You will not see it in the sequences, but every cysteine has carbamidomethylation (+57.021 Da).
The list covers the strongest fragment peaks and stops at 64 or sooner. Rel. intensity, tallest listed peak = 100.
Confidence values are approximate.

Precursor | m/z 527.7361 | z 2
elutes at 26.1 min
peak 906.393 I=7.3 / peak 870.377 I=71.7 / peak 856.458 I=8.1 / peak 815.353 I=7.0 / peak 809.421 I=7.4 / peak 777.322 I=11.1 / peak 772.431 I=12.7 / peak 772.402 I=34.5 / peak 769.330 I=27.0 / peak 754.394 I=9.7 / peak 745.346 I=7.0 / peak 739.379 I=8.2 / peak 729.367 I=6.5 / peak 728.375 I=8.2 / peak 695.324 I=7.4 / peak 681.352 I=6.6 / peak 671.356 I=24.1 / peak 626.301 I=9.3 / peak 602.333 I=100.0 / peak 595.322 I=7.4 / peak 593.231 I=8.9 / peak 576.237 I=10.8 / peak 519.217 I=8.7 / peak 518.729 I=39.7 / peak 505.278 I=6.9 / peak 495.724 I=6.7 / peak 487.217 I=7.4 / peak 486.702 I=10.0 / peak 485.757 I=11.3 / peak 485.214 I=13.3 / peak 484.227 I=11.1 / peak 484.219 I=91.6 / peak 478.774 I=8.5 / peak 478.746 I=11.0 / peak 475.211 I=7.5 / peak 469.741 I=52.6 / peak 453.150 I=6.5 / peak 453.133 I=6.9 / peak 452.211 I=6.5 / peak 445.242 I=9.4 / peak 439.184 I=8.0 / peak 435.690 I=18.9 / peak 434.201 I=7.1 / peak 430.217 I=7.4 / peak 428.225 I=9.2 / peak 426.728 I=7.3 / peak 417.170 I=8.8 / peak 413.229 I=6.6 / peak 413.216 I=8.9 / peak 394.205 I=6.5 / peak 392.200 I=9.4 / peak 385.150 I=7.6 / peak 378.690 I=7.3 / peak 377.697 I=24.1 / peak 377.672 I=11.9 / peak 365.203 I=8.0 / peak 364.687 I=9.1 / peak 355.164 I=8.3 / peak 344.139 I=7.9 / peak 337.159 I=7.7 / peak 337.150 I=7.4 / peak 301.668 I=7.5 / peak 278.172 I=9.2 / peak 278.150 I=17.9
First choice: SPTS(+79.97)PLNMK - near certain, 99%
Modified residues: phosphorylation on S4
Chemical formula: C41H72N11O17PS
Calculated monoisotopic mass: 1053.4566 Da
Precursor mass error: +1.0 ppm
Explained intensity: 55%
Source protein: SWI/SNF-related matrix-associated actin-dependent regulator of chromatin subfamily A member 1 (SMARCA1, P28370)
Organism: Homo sapiens
Measured neutral mass: 1053.458 Da
Order not fixed by the main ion series: M8-K9
Peaks accounted for:
- 278.150: y2
- 301.668: y5^2
- 355.164: b4-H3PO4
- 392.200: y3
- 435.690: y7^2
- 452.211: b5-H3PO4
- 453.133: b4
- 475.211: y8-H2O^2
- 478.746: p-H3PO4^2
- 484.219: y8^2
- 505.278: y4
- 518.729: p-H2O^2
- 519.217: p-NH3^2
- 576.237: internal PTS(+79.97)PL
- 602.333: y5
- 671.356: y6-H3PO4
- 769.330: y6
- 772.402: y7-H3PO4
- 777.322: b7
- 870.377: y7

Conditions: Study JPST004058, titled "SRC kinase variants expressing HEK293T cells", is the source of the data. Biological source: Homo sapiens. Recorded for this sample: strain: HEK293T; material: cell lysate; extract: TiO2 phosphopeptide enrichment. Cleaved with trypsin.